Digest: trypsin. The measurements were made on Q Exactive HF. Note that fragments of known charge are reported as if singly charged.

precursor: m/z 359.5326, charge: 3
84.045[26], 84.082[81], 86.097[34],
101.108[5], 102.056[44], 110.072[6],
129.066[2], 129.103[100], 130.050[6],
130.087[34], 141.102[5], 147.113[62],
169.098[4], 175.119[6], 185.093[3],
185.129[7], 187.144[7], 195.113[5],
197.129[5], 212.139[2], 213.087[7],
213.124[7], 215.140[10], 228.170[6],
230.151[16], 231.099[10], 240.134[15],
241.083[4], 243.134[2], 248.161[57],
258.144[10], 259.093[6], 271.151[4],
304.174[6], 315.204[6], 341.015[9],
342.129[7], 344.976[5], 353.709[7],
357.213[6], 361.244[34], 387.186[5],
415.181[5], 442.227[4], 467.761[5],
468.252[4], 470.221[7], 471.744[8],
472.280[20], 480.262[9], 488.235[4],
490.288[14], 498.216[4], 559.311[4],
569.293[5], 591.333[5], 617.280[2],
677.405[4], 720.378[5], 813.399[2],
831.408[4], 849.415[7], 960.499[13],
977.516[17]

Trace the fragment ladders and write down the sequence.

Precursor m/z = 359.5326, charge = 3+, neutral mass = 1075.576 Da.

y series from the C-terminal end, starting value H2O + H+ (19.018):
y1 147.113: +128.095 = K
y2 248.161: +101.048 = T
y3 361.244: +113.083 = L/I
y4 490.288: +129.044 = E
y5 591.333: +101.045 = T
y6 720.378: +129.045 = E
y7 849.415: +129.037 = E
y8 977.516: +128.101 = K
MH+ minus the last y ion: 99.07 = V

b ladder as read from the N-terminus, with a proton (1.007) as the base:
b2 228.170: +227.163 = a gap that may be K + V (this step gives no order)
b3 357.213: +129.043 = E

So the match is VKEETELTK, and its mass works out to 1075.576 Da. The ladders do not distinguish L from I.

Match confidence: 0.99
Fragment matches: 84.045 [immonium E-H2O]; 84.082 [immonium K-NH3]; 86.097 [immonium L/I]; 101.108 [immonium K]; 102.056 [immonium E]; 129.103 [y1-H2O]; 130.087 [y1-NH3]; 147.113 [y1]; 187.144 [int. LT-CO]; 197.129 [int. LT-H2O]; 213.087 [int. ET-H2O]; 215.140 [int. LT]; 228.170 [b2]; 230.151 [y2-H2O]; 231.099 [int. ET]; 240.134 [int. KE-H2O]; 241.083 [int. EE-H2O]; 243.134 [int. EL]; 248.161 [y2]; 258.144 [int. KE]; 259.093 [int. EE]; 357.213 [b3]; 361.244 [y3]; 387.186 [int. KEE]; 472.280 [y4-H2O]; 480.262 [y8-H2O^2]; 488.235 [int. KEET]; 490.288 [y4]; 569.293 [b5-H2O]; 591.333 [y5]; 720.378 [y6]; 831.408 [y7-H2O]; 849.415 [y7]; 977.516 [y8]